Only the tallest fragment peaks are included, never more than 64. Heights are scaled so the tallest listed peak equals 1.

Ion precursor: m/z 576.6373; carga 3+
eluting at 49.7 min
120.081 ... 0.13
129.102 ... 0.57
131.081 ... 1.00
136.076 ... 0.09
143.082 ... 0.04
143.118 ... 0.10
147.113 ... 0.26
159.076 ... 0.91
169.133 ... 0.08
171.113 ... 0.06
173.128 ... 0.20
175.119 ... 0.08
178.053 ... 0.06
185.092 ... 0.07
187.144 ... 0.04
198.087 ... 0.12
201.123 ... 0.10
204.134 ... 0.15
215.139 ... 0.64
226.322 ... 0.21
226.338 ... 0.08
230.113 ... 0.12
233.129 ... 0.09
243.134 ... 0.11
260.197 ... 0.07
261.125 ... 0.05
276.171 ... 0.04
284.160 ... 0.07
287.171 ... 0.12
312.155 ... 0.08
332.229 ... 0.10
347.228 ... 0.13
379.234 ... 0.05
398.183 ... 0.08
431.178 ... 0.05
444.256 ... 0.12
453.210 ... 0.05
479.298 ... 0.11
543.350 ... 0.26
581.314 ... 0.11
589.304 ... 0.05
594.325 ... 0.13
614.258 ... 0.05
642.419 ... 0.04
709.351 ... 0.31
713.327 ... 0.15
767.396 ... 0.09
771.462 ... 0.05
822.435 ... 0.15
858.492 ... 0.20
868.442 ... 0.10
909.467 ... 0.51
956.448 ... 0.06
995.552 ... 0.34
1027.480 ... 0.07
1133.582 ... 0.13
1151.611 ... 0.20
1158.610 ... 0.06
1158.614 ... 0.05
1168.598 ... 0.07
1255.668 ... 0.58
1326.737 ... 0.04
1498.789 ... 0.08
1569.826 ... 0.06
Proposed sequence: SAASGVPYHSEVPVSLK [very strong, 99%]
Mods: none
Precursor mass error: +0.6 ppm
Explained intensity: 61%
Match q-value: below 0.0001
Observed mass: 1726.890 Da
Residues the ladder does not order: S1-A2, S4-V6, P13-V14
Fragment matches:
147.113	y1
260.197	y2
347.228	y3
543.350	y5
642.419	y6
771.462	y7
858.492	y8
995.552	y9
1158.614	y10
1255.668	y11
1498.789	y14
1569.826	y15
159.076	b2
230.113	b3
129.102	y1-H2O
215.139	y4-NH3^2+
131.081	a2
143.082	internal AA
173.128	internal SL-CO
201.123	internal SL
233.129	internal PY-CO
261.125	internal PY
284.160	internal PVS
398.183	internal PYH
453.210	internal HSEV
614.258	internal PYHSE
713.327	internal PYHSEV
136.076	immonium Y

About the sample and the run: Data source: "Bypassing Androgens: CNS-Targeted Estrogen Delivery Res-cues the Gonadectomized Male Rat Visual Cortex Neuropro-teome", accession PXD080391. The biological source of the sample is Rattus norvegicus. Experimental condition: strain: Brown Norway; material: visual cortex. Proteolysis was carried out with trypsin. The measurements were made on Orbitrap Exploris 480.